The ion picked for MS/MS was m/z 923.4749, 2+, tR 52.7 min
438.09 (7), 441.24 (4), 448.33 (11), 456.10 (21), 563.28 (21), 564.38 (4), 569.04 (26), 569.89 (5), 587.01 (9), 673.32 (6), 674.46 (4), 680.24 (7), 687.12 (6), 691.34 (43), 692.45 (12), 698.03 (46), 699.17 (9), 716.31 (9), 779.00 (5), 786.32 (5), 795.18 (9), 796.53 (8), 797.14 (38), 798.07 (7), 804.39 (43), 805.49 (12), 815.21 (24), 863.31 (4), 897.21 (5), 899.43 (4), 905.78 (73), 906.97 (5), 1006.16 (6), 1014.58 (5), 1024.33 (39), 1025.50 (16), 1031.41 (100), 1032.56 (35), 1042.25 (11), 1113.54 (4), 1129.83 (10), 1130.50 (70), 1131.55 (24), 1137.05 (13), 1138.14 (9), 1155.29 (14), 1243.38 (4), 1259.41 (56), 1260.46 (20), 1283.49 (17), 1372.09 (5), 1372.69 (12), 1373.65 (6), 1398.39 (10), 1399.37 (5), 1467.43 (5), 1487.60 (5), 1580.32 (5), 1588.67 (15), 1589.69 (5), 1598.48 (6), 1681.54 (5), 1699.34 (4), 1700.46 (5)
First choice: EQTDLEVNLLQDSLTK (confidence 0.99)
Modified residues: none
Formula: C78H132N20O31
Monoisotopic mass: 1844.9367 Da
Error: -0.8 ppm
Bonds covered: 11 of 15
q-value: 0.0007
Neutral mass: 1844.935 Da
Order not shown by the fragments: E1-Q2, N8-L9, S13-L14, T15-K16
Labelled peaks:
y_4	448.33
b_4-H2O	456.10
y_5	563.28
y_5 M+1	564.38
b_5-H2O	569.04
b_5-H2O M+1	569.89
b_5	587.01
y_6-H2O	673.32
y_6	691.34
y_6 M+1	692.45
b_6-H2O	698.03
b_6	716.31
y_7-H2O	786.32
y_14²⁺	795.18
b_7-H2O	797.14
y_7	804.39
y_7 M+1	805.49
b_7	815.21
y_8-H2O	899.43
b_9-H2O	1024.33
b_9-H2O M+1	1025.50
y_9	1031.41
y_9 M+1	1032.56
b_9	1042.25
y_10-NH3	1113.54
y_10	1130.50
y_10 M+1	1131.55
b_10	1155.29
y_11	1259.41
y_11 M+1	1260.46
b_11	1283.49
y_12	1372.69
y_12 M+1	1373.65
b_12	1398.39
b_12 M+1	1399.37
b_13-H2O	1467.43
y_13	1487.60
y_14	1588.67
y_14 M+1	1589.69
b_14	1598.48
b_15-H2O	1681.54

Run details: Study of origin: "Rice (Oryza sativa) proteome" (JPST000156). The biological material was derived from Oryza sativa. The sample: material: undifferentiated cultured cells; extract: tryptic digest; fraction: SCX flow-through. Proteins were proteolysed with trypsin. The instrument in this experiment was LTQ Orbitrap; ions were fragmented by CID. MS2 resolution: low (0.5 m/z tolerance).